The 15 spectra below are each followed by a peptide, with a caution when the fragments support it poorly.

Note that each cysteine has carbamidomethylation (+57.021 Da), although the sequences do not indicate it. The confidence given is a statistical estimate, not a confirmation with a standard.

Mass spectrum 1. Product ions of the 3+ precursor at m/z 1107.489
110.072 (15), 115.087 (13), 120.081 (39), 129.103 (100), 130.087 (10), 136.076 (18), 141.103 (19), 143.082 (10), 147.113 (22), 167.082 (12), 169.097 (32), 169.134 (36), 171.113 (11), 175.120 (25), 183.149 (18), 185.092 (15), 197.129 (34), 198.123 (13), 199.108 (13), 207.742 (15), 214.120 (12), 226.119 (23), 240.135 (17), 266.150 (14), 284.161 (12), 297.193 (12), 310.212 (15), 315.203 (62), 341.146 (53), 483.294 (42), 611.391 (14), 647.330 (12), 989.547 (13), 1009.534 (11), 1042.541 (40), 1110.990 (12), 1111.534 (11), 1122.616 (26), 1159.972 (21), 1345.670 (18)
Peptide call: KS(ph)PVLEDDDFESDADDKILS(ph)EAEKPAPAK with an M+1 precursor
Confidence: moderate, 70%
Alternatives: KSPVLEDDDFES(ph)DADDKILS(ph)EAEKPAPAK with an M+1 precursor (very weak, 20%)
Same sequence; the site is what is uncertain.
Fragment annotation, taking the likeliest candidate: 147.113 y1; 315.203 y3; 483.294 y5; 611.391 y6; 129.103 y1-H2O; 130.087 y1-NH3; 297.193 y3-H2O; 1009.534 y10-H3PO4; 1122.616 y11-H3PO4; 198.123 b2-H3PO4; 240.135 int. APA; 266.150 int. PAP; 310.212 int. PVL; 120.081 immonium F

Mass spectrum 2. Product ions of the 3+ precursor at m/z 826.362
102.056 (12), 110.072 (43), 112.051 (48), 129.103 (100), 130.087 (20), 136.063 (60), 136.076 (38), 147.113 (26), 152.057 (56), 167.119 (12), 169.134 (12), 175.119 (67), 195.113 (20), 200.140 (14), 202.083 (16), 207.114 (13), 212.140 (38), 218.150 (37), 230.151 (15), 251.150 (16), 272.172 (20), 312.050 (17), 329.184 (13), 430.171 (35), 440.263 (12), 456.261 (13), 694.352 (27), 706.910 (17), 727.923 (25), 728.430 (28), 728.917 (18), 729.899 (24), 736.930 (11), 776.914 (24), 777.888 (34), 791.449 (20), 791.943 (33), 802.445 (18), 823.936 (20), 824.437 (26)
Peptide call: KTTS(ph)DS(ph)LTAEDDHLKQQAEAK with an M+1 precursor
Confidence: very weak, 10%
Alternatives: KTTS(ph)DSLT(ph)AEDDHLKQQAEAK with an M+1 precursor (very weak, 10%); KTT(ph)S(ph)DSLTAEDDHLKQQAEAK with an M+1 precursor (very weak, 10%); KTT(ph)SDS(ph)LTAEDDHLKQQAEAK with an M+1 precursor (very weak, 10%); something unlisted (weak, 60%)
Same sequence; the site is what is uncertain.
Fragment annotation, taking the likeliest candidate: 147.113 y1; 218.150 y2; 802.445 y7; 230.151 b2; 129.103 y1-H2O; 130.087 y1-NH3; 200.140 y2-H2O; 329.184 y3-H2O; 212.140 b2-H2O; 102.056 immonium E; 110.072 immonium H

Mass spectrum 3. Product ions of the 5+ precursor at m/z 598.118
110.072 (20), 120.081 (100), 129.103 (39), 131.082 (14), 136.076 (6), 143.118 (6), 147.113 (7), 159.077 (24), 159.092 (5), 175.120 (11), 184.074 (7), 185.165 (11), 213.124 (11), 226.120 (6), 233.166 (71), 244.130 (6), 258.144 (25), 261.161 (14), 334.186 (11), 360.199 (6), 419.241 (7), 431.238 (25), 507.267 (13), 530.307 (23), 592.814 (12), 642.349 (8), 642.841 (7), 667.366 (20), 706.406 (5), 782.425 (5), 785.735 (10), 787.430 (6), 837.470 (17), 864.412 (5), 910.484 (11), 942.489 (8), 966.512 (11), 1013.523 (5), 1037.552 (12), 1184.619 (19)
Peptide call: FISAVLGDNGKGSNVDKVFAEGLHVAGQR with an M+1 precursor
Confidence: moderate, 75%
Alternatives: FISAVLGDN(deam)GKGSNVDKVFAEGLHVAGQR (very weak, 20%)
A deamidated peptide is hard to tell from a heavier isotope of the unmodified one.
Fragment annotation, taking the likeliest candidate: 175.120 y1; 360.199 y3; 431.238 y4; 530.307 y5; 667.366 y6; 334.186 y6++; 837.470 y8; 419.241 y8++; 966.512 y9; 1037.552 y10; 1184.619 y11; 592.814 y11++; 642.349 y12++; 706.406 y13++; 942.489 y18++; 785.735 y23+++; 261.161 b2; 233.166 a2; 131.082 int. SA-CO; 159.077 int. SA; 244.130 int. DK; 258.144 int. SAV; 110.072 immonium H; 120.081 immonium F

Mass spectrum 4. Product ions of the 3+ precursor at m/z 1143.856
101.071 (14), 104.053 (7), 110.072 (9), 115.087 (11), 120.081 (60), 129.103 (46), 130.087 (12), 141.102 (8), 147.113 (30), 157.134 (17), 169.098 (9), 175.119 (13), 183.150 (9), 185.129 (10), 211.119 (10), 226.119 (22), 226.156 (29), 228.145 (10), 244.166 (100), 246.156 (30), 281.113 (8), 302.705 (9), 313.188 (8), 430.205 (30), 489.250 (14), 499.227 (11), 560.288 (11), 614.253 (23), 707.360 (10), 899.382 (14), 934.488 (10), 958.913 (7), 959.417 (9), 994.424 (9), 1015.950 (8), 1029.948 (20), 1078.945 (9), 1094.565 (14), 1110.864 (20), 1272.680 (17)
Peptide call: ARSDS(ph)DVADRNQGGSTGMEAAPQLGGLFAGGMPK with an M+1 precursor
Confidence: moderate, 80%
Alternatives: ARS(ph)DSDVADRNQGGSTGMEAAPQLGGLFAGGMPK with an M+1 precursor (very weak, 5%); something unlisted (very weak, 15%)
Same sequence; the site is what is uncertain.
Fragment annotation, taking the likeliest candidate: 147.113 y1; 244.166 y2; 489.250 y5; 560.288 y6; 707.360 y7; 934.488 y10; 1272.680 y13; 228.145 b2; 430.205 b4; 1078.945 b21++; 129.103 y1-H2O; 130.087 y1-NH3; 226.156 y2-H2O; 211.119 b2-NH3; 499.227 b5-H3PO4; 614.253 b6-H3PO4; 899.382 b9-H3PO4; 958.913 b19-H3PO4++; 994.424 b20-H3PO4++; 1029.948 b21-H3PO4++; 1110.864 p-H3PO4+++; 141.102 int. AP-CO; 169.098 int. AP; 226.119 int. PQ; 101.071 immonium Q; 104.053 immonium M; 120.081 immonium F; 959.417 b19-H3PO4++ iso1

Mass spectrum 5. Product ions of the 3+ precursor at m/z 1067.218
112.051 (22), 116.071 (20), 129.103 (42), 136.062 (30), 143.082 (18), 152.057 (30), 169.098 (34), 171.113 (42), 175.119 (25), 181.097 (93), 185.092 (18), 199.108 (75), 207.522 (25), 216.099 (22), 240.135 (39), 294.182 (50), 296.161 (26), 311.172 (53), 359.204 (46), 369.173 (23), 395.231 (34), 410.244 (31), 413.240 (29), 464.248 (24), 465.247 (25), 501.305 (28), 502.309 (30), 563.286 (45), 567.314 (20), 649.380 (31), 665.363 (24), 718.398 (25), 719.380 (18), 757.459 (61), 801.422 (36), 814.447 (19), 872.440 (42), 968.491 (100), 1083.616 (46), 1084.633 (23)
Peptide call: STPTLTTAPAAAVTTAPPTPST(ph)PTQPASLNKK with an M+1 precursor
Confidence: very weak, 25%
Alternatives: STPTLTTAPAAAVTTAPPT(ph)PSTPTQPASLNKK with an M+1 precursor (very weak, 20%); STPTLTTAPAAAVTTAPPTPS(ph)TPTQPASLNKK with an M+1 precursor (very weak, 10%); something unlisted (weak, 45%)
Same sequence; the site is what is uncertain.
Fragment annotation, taking the likeliest candidate: 757.459 y7; 1083.616 y10; 872.440 y16++; 129.103 y1-H2O; 369.173 b4-H2O

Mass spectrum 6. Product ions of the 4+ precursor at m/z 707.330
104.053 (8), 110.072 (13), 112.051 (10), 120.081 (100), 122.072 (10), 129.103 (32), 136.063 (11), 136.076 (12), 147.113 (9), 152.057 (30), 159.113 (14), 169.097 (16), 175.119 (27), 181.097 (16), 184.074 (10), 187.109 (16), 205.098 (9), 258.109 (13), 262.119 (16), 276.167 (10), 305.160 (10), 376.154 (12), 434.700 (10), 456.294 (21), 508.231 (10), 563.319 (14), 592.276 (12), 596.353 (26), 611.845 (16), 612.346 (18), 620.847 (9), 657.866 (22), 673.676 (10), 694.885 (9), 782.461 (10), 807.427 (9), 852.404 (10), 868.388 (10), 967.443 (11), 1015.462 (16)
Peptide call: SVHDRDSAFPALPT(ph)PTTASVAS(ph)PLAR with an M+2 precursor
Confidence: weak, 60%
Alternatives: SVHDRDSAFPALPTPT(ph)TASVAS(ph)PLAR with an M+2 precursor (very weak, 10%); SVHDRDSAFPALPTPTT(ph)ASVAS(ph)PLAR with an M+2 precursor (very weak, 10%); something unlisted (very weak, 20%)
Same sequence; the site is what is uncertain.
Fragment annotation, taking the likeliest candidate: 175.119 y1; 456.294 y4; 187.109 b2; 868.388 b8; 434.700 b8++; 1015.462 b9; 508.231 b9++; 592.276 b11++; 596.353 y6-H3PO4; 782.461 y8-H3PO4; 169.097 b2-H2O; 159.113 a2; 110.072 immonium H; 120.081 immonium F

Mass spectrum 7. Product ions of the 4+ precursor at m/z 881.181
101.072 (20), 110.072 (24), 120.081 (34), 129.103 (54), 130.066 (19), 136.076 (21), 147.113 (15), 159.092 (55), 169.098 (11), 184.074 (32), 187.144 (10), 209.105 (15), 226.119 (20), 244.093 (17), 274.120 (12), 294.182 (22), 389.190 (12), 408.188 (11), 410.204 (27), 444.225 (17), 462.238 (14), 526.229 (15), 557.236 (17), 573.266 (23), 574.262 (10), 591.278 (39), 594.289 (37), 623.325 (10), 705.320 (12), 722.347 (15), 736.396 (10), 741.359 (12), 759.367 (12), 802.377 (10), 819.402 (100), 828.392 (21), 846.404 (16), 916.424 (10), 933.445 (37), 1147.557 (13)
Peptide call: EGKFEPASWDQALTEIAHAYQTLNPQGNEFK with an M+2 precursor
Confidence: strong, 85%
Alternatives: something unlisted (very weak, 15%)
Fragment annotation: 147.113 y1; 294.182 y2; 594.289 y5; 722.347 y6; 819.402 y7; 410.204 y7++; 933.445 y8; 462.238 b4; 591.278 b5; 759.367 b7; 846.404 b8; 574.262 b10++; 129.103 y1-H2O; 705.320 y6-NH3; 802.377 y7-NH3; 916.424 y8-NH3; 444.225 b4-H2O; 573.266 b5-H2O; 741.359 b7-H2O; 828.392 b8-H2O; 169.098 int. PA; 209.105 int. AH; 226.119 int. PQ; 244.093 int. DQ; 274.120 int. SW; 526.229 int. PQGNE; 557.236 int. PASWD; 101.072 immonium Q; 110.072 immonium H; 120.081 immonium F; 136.076 immonium Y; 159.092 immonium W

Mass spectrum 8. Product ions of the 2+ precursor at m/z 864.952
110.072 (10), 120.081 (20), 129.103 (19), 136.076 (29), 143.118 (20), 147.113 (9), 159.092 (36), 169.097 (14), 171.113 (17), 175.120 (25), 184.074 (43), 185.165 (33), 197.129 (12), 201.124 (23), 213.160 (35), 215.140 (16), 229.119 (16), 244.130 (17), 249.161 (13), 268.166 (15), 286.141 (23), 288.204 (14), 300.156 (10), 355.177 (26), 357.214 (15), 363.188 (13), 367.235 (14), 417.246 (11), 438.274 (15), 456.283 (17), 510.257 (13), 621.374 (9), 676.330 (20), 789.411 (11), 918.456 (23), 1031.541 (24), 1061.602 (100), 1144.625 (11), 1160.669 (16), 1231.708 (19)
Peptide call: not identified

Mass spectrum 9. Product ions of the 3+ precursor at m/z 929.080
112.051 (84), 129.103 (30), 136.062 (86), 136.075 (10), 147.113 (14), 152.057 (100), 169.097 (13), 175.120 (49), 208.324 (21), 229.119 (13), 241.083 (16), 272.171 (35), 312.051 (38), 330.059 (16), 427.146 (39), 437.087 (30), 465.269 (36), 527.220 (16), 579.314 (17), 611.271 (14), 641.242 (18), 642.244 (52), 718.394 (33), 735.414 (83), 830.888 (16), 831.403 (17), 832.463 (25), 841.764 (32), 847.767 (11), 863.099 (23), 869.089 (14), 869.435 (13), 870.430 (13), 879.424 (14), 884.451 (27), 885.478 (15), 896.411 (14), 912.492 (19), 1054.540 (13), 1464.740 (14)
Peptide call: RS(ph)RT(ph)PM(ox)TGQGAPAGGQGIGYTGPPHR with an M+2 precursor
Confidence: very weak, 30%
Alternatives: RSRT(ph)PM(ox)T(ph)GQGAPAGGQGIGYTGPPHR with an M+2 precursor (very weak, 20%); RS(ph)RTPM(ox)T(ph)GQGAPAGGQGIGYTGPPHR with an M+2 precursor (very weak, 10%); something unlisted (weak, 40%)
Same sequence; the site is what is uncertain.
Fragment annotation, taking the likeliest candidate: 175.120 y1; 884.451 y8; 1054.540 y10; 1464.740 y15; 611.271 b11-H3PO4++; 136.075 immonium Y

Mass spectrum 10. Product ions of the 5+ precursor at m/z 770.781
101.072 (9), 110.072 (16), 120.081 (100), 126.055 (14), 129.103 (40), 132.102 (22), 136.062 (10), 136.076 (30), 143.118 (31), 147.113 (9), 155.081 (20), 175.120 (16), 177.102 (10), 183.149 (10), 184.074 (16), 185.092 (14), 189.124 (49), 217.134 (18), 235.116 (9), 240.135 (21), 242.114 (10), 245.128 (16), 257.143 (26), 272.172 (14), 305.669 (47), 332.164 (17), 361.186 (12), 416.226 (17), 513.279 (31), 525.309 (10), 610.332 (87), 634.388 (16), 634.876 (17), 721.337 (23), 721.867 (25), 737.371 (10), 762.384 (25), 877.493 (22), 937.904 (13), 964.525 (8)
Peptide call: EKT(ph)PPPEDAAVNPLHQTLAYDATTPFSPGLPPPSGR with an M+1 precursor
Confidence: very weak, 35%
Alternatives: EKTPPPEDAAVNPLHQTLAYDATT(ph)PFSPGLPPPSGR with an M+1 precursor (very weak, 10%); something unlisted (weak, 55%)
Same sequence; the site is what is uncertain.
Fragment annotation, taking the likeliest candidate: 175.120 y1; 416.226 y4; 513.279 y5; 257.143 y5++; 610.332 y6; 305.669 y6++; 877.493 y9; 964.525 y10; 240.135 b2-H2O; 155.081 int. PG; 185.092 int. SP; 217.134 int. PF-CO; 242.114 int. SPG; 245.128 int. PF; 332.164 int. PFS; 101.072 immonium Q; 110.072 immonium H; 120.081 immonium F; 136.076 immonium Y

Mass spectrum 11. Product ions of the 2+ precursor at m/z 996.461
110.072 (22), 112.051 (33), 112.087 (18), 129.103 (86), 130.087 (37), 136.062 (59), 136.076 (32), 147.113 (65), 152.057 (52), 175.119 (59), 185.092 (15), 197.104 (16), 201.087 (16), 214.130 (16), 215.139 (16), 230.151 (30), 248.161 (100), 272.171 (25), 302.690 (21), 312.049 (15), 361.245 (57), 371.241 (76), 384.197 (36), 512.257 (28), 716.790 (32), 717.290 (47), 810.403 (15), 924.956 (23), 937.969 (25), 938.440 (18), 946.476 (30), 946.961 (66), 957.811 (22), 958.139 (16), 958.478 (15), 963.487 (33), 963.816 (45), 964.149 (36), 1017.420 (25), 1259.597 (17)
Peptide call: GRTS(ph)QSTSDDIGSGSILTK with an M+2 precursor
Confidence: weak, 45%
Alternatives: GRT(ph)SQSTSDDIGSGSILTK with an M+2 precursor (very weak, 20%); GRTSQSTS(ph)DDIGSGSILTK with an M+2 precursor (very weak, 10%); GRTSQS(ph)TSDDIGSGSILTK with an M+2 precursor (very weak, 10%); something unlisted (very weak, 15%)
Same sequence; the site is what is uncertain.
Fragment annotation, taking the likeliest candidate: 147.113 y1; 248.161 y2; 361.245 y3; 214.130 b2; 129.103 y1-H2O; 130.087 y1-NH3; 230.151 y2-H2O; 197.104 b2-NH3; 384.197 b4-H3PO4; 512.257 b5-H3PO4; 1017.420 b10-H3PO4; 946.476 p-H3PO4++; 112.087 immonium R-NH3

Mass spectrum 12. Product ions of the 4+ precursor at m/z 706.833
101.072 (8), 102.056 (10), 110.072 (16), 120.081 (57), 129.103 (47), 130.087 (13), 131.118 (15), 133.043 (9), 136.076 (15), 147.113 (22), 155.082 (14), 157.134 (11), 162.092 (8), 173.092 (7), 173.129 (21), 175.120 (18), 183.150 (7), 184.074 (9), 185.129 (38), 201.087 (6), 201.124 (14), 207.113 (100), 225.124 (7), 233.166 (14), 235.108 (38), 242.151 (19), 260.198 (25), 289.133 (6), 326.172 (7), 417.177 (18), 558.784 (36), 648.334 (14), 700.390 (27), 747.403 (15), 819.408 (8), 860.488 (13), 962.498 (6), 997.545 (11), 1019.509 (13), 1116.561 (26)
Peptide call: SFLQAEDDFCKLEYEKEDLSDLK with an M+2 precursor
Confidence: weak, 60%
Alternatives: something unlisted (weak, 40%)
Fragment annotation: 147.113 y1; 260.198 y2; 819.408 y7; 235.108 b2; 129.103 y1-H2O; 130.087 y1-NH3; 207.113 a2; 101.072 immonium Q; 102.056 immonium E; 120.081 immonium F; 133.043 immonium C(cam); 136.076 immonium Y

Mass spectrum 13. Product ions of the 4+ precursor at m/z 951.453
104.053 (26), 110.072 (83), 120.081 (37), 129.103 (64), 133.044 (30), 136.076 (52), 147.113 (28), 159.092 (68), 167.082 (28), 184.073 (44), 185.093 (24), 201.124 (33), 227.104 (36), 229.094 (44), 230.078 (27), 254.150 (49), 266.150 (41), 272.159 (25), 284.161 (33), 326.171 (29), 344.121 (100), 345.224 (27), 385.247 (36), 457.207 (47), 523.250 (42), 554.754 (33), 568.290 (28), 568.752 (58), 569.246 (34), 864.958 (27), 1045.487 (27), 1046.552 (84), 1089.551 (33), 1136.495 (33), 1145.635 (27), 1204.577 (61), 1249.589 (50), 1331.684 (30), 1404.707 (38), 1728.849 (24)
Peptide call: KGYGHVNYGCIPSVMYTFPEVAWVGQSEQELKK with an M+1 precursor
Confidence: very weak, 30%
Alternatives: something unlisted (moderate, 70%)
Fragment annotation: 147.113 y1; 1046.552 y9; 1331.684 y11; 1136.495 b10; 568.752 b10++; 1249.589 b11; 129.103 y1-H2O; 1404.707 y24-H2O++; 266.150 int. PSV-H2O; 284.161 int. PSV; 326.171 int. PEV; 104.053 immonium M; 110.072 immonium H; 120.081 immonium F; 133.044 immonium C(cam); 136.076 immonium Y; 159.092 immonium W

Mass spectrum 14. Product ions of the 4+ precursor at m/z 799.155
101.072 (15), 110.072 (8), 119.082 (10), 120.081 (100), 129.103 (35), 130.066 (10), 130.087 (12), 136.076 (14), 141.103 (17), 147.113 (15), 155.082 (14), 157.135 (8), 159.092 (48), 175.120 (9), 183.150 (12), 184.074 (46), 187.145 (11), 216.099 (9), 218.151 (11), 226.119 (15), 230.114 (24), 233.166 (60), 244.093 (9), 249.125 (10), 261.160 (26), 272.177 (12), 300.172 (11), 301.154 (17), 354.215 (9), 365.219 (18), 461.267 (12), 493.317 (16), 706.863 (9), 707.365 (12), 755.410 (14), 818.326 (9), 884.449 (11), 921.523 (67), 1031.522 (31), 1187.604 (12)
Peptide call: LFTQAINESQTILWNGPAGVFEFDKFAK plus a sodium ion in place of a proton (+21.982 Da), site not determined
Confidence: weak, 40%
Alternatives: something unlisted (weak, 60%)
Fragment annotation: 147.113 y1; 218.151 y2; 365.219 y3; 493.317 y4; 755.410 y6; 884.449 y7; 1031.522 y8; 1187.604 y10; 706.863 y13++; 261.160 b2; 129.103 y1-H2O; 130.087 y1-NH3; 233.166 a2; 155.082 int. GP; 216.099 int. SQ; 226.119 int. GPA; 230.114 int. TQ; 249.125 int. FT; 272.177 int. LW-CO; 300.172 int. LW; 101.072 immonium Q; 120.081 immonium F; 159.092 immonium W; 707.365 y13++ iso1

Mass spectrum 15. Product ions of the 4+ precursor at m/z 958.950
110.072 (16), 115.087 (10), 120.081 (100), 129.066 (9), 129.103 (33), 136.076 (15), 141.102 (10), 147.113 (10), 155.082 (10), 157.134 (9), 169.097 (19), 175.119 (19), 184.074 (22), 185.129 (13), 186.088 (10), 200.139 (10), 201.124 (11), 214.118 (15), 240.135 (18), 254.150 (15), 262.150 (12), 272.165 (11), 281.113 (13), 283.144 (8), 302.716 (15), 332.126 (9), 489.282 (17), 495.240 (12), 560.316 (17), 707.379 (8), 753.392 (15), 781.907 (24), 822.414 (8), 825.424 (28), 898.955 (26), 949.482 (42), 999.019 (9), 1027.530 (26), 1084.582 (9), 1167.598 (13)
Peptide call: SSS(ph)FDFGRPGSSASSGALGVTFSGPGALPRPNHASSSSK with an M+1 precursor
Confidence: very weak, 15%
Alternatives: SSSFDFGRPGS(ph)SASSGALGVTFSGPGALPRPNHASSSSK with an M+1 precursor (very weak, 15%); SSSFDFGRPGSS(ph)ASSGALGVTFSGPGALPRPNHASSSSK with an M+1 precursor (very weak, 15%); SS(ph)SFDFGRPGSSASSGALGVTFSGPGALPRPNHASSSSK with an M+1 precursor (very weak, 15%); something unlisted (weak, 40%)
Same sequence; the site is what is uncertain.
Fragment annotation, taking the likeliest candidate: 147.113 y1; 495.240 y5; 1167.598 y11; 753.392 y15++; 781.907 y16++; 825.424 y17++; 898.955 y18++; 949.482 y19++; 999.019 y20++; 1027.530 y21++; 129.103 y1-H2O; 129.066 int. GA; 155.082 int. PG; 157.134 int. AL-CO; 185.129 int. AL; 201.124 int. VT; 110.072 immonium H; 120.081 immonium F

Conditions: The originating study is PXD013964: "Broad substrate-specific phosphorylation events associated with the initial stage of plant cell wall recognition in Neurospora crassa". Sample: Neurospora crassa. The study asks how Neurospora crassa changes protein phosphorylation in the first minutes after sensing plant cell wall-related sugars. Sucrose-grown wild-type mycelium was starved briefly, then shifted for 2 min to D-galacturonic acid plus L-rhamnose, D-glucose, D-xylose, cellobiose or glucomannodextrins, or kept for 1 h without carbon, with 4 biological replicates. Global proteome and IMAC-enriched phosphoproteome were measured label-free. Enzyme used for proteolysis: trypsin. Run on Q Exactive.